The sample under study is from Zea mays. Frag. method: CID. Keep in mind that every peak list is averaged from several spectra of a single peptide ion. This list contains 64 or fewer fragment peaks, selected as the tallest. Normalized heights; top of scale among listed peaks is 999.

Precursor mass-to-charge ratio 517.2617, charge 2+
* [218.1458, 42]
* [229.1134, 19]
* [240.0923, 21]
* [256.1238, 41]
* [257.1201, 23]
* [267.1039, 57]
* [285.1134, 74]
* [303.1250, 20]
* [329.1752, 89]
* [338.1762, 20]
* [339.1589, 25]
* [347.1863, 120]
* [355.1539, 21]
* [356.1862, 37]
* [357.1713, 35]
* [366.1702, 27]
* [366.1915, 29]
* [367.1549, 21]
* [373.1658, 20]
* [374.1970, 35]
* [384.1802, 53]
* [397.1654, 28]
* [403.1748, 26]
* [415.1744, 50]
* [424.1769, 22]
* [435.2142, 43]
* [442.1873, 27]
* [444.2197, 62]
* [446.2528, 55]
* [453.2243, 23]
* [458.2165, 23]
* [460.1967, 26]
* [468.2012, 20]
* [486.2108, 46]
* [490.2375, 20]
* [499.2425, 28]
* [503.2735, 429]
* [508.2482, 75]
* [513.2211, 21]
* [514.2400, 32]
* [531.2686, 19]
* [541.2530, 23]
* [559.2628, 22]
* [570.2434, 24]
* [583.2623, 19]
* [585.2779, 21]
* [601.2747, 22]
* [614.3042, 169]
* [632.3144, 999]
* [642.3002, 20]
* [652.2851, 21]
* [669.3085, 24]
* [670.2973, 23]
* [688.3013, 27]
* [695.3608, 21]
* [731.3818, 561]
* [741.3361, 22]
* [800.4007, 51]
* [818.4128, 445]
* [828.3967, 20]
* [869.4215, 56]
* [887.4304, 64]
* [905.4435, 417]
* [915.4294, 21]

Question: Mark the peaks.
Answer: 218.1458 [y2], 347.1863 [y3], 446.2528 [y4], 503.2735 [y5], 632.3144 [y6], 731.3818 [y7], 366.1915 [y7^2], 818.4128 [y8], 905.4435 [y9], 453.2243 [y9^2], 303.1250 [b4], 329.1752 [y3-H2O], 614.3042 [y6-H2O], 800.4007 [y8-H2O], 444.2197 [y9-H2O^2], 285.1134 [b4-H2O], 384.1802 [b5-H2O], 513.2211 [b6-H2O], 570.2434 [b7-H2O], 669.3085 [b8-H2O], 508.2482 [parent-H2O^2], 229.1134 [VE internal], 357.1713 [GVEA internal], 373.1658 [SVEG internal], 403.1748 [SSVE internal], 415.1744 [EGVE internal]

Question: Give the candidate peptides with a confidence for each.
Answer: GASSVEGVEAK, confident